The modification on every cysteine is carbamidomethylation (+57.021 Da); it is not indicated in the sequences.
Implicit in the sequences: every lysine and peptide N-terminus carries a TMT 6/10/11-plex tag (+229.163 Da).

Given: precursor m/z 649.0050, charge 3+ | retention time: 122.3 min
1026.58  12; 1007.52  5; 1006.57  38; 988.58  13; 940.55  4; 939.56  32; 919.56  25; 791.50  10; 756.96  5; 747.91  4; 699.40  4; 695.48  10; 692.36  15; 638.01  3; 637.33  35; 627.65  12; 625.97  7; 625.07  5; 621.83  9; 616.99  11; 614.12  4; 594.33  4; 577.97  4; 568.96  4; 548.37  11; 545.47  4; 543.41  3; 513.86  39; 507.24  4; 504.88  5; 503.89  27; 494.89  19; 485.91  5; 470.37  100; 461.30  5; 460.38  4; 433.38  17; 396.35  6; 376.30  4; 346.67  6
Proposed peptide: MAIM(ox)VQSPM(ox)FDGK [0.55] / M(ox)AIMVQSPM(ox)FDGK [0.45]
Source protein: Poly [ADP-ribose] polymerase 1 (PARP1, P09874)
Protein positions: 35-47
Taxon: Homo sapiens
Observed mass: 1943.993 Da
Labelled peaks (best match):
376.30 y1
433.38 y2
548.37 y3
695.48 y4
939.56 y6
470.37 y6++
1026.58 y7
513.86 y7++
577.97 y8++
627.65 y9++
545.47 b3
791.50 b5
919.56 b6
460.38 b6++
1006.57 b7
503.89 b7++
625.97 b9++
699.40 b10++
756.96 b11++
461.30 y6-H2O++
568.96 y8-H2O++
988.58 b7-H2O
494.89 b7-H2O++
543.41 b8-H2O++
616.99 b9-H2O++
747.91 b11-H2O++
940.55 y6 isotope
1007.52 b7 isotope

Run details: The sample originates from Homo sapiens. The sample: run type: fraction series; strain: Jurkat; material: cells; health: T-cell acute lymphoblastic leukemia cell line; time: 4 hours; tmt channels: vehicle (DMSO) x3, ALV1 1 µM, ALV2 1 µM; fraction: 15. Proteolysis was carried out with trypsin. Run on Orbitrap Fusion Lumos, fragmented with CID. MS2 resolution: low (0.5 m/z tolerance).